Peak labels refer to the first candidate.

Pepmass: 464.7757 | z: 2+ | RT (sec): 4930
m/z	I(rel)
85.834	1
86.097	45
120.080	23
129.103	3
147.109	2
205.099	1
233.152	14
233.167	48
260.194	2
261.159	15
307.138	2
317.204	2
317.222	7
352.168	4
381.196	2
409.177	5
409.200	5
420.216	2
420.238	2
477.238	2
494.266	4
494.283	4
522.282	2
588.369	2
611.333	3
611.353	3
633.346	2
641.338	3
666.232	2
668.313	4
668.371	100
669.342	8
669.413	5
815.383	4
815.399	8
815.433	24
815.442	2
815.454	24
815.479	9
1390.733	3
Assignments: y1 (147.11); y2 (260.19); y3 (317.22); y5 (611.35); y6 (668.37); y7 (815.44); b2 (261.16); b6 (669.34); y1-18 (129.10); a2 (233.17); a6 (641.34); internal-FG (205.10); internal-FGF (352.17); Imm-L/I (86.10); Imm-F (120.08)
Shortlist:
#1 LFGFFGLK | confident, 99%
Elemental formula: C49H69N9O9
Theoretical neutral mass: 927.5218 Da
Mass error: +16.2 ppm
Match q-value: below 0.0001
Neutral mass: 927.537 Da

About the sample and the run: Recorded for this sample: organism: Lactobacillus reuteri; strain: ATCC 23272; material: cell pellet; time: 60 h growth; medium: MRS broth, anaerobic. The digest was prepared with trypsin. Note that the instrument was TripleTOF 5600.